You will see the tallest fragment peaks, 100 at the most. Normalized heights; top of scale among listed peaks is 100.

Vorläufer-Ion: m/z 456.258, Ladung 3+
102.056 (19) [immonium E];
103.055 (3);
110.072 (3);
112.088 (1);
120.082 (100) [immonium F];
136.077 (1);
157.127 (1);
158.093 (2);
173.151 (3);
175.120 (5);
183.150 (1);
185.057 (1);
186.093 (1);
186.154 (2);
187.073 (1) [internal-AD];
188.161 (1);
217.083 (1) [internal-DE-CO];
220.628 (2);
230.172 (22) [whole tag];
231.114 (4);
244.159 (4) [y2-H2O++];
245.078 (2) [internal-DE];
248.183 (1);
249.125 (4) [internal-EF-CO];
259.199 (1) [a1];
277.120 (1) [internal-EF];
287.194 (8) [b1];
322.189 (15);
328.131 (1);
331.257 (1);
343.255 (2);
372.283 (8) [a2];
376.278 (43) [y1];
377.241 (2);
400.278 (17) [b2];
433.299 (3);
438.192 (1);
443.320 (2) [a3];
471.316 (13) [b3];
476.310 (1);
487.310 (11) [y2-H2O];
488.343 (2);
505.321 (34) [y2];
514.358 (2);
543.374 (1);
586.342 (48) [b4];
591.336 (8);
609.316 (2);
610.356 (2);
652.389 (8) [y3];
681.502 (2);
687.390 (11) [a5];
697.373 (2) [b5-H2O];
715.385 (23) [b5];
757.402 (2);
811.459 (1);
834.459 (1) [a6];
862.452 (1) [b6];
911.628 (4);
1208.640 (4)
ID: [+229.1629]-GLADEFEK[+229.1629]
Assignment confidence: 99%
Other candidates: none in contention
Elemental formula: C56[13C]8H101N11[15N]2O19
Share of listed intensity explained: 81%
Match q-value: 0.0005
Measured neutral mass: 1365.752 Da
Residues the ladder does not order: none

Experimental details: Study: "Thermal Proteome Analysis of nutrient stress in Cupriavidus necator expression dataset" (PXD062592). The sample analysed here came from Cupriavidus necator H16. Experimental condition: strain: H16; material: cells. The proteins underwent trypsin digestion. MS/MS acquired on Q Exactive. Peaks come from MaxQuant's processed lists, in which most multiply charged fragments are given as 1+.